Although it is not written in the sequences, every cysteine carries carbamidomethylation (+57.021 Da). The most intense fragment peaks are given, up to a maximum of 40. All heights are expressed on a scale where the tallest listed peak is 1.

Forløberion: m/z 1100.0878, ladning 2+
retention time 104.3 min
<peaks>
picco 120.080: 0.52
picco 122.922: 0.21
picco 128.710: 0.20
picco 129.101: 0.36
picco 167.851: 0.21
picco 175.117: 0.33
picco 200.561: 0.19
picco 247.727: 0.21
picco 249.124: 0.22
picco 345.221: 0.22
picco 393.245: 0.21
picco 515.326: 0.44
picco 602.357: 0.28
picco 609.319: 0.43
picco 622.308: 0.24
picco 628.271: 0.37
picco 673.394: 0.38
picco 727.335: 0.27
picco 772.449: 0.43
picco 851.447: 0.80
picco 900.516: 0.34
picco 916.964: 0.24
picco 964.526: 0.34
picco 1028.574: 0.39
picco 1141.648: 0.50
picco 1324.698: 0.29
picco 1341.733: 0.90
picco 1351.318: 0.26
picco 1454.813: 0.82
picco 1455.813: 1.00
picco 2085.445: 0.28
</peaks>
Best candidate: GTGLEGMVLAELQQVASGLGIR
Reliability: 90%
Formula: C94H163N27O31S
Monoisotopic mass: 2198.1729 Da
Bonds covered: 10 of 21
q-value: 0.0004
Taxon: Streptomyces coelicolor
Order taken from the database: G1-V8, A10-E11, Q14-V15, G18-L19, G20-I21
Peak annotations:
175.117: y1
345.221: y3
515.326: y5
602.357: y6
628.271: b7-H2O
673.394: y7
727.335: b8-H2O
900.516: y9
1028.574: y10
1141.648: y11
1324.698: y13-NH3
1341.733: y13
1454.813: y14
1455.813: y14 isotope

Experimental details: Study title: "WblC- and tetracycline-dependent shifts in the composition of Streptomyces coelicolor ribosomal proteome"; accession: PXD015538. Biological source: Streptomyces coelicolor A3(2). YEME cultures treated with 0.25 µg/ml tetracycline for 2 h; 70S ribosomes purified by sucrose gradient, urea denatured, reduced, alkylated, trypsin digested, C18 cleaned; nanoLC C18 100 min gradient, Q Exactive HCD, label-free quantification in MaxQuant. Protease for the digest: trypsin. Instrument: Q Exactive (fragmentation by HCD).